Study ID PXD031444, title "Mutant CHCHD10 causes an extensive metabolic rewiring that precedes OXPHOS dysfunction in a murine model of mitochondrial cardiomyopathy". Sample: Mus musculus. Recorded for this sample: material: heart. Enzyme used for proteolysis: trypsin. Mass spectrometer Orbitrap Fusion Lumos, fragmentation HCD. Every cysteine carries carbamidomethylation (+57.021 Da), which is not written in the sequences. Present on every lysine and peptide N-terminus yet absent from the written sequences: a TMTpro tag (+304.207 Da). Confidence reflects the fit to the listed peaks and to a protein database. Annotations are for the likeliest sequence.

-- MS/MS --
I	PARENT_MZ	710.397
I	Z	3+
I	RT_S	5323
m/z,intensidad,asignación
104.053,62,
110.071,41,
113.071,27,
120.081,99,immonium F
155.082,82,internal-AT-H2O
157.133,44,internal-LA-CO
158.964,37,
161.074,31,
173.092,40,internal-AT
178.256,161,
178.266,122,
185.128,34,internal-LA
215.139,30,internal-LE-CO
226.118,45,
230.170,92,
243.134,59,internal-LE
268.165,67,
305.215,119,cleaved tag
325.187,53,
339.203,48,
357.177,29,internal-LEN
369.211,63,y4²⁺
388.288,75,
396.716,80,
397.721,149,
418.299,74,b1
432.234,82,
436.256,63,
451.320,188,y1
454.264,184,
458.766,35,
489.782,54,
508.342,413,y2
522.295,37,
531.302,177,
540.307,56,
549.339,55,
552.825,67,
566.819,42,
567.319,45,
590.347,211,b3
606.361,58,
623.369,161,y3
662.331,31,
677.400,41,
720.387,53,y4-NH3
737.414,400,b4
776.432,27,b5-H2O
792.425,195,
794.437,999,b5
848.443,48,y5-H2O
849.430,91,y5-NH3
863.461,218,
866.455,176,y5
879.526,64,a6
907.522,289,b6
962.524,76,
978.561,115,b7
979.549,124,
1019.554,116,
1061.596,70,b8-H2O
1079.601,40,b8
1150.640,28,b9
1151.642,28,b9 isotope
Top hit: IGDFGLATALENDGK
Confidence: almost certain, 99%
Mods: only the fixed ones
Elemental formula: C82[13C]14H155N19[15N]4O30
Calculated monoisotopic mass: 2128.1661 Da
Bonds covered: 13 of 14
Protein match: Interferon-induced, double-stranded RNA-activated protein kinase (Eif2ak2, Q03963)
Location: 392-406
Organism: Mus musculus
Observed mass: 2128.169 Da